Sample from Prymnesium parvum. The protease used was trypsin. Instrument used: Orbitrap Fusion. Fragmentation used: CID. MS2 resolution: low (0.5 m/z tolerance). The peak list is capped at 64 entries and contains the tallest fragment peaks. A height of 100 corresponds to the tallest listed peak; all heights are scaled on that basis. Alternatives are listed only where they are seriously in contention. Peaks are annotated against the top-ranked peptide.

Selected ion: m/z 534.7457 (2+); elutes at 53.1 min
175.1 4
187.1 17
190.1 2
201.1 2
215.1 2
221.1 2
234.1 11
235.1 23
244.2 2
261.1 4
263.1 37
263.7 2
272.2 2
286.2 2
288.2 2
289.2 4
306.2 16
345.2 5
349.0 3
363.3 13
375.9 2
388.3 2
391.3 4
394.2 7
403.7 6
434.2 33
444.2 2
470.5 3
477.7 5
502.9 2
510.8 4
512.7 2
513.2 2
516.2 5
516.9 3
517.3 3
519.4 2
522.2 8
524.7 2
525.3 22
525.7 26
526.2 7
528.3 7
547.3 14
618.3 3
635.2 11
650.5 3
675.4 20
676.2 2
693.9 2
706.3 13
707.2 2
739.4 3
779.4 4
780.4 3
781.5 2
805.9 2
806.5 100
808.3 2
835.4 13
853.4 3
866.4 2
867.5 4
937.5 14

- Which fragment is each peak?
  234.1 -> y2 | 235.1 -> a2 | 263.1 -> b2 | 345.2 -> y3-H2O | 363.3 -> y3 | 394.2 -> b3 | 403.7 -> y7(2+) | 434.2 -> y4 | 522.2 -> b4 | 525.7 -> p-H2O(2+) | 547.3 -> y5 | 618.3 -> b5-NH3 | 635.2 -> b5 | 675.4 -> y6 | 676.2 -> y6 isotope | 706.3 -> b6 | 707.2 -> b6 isotope | 806.5 -> y7 | 835.4 -> b7 | 937.5 -> y8

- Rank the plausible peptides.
  MMMQIAESK (99%)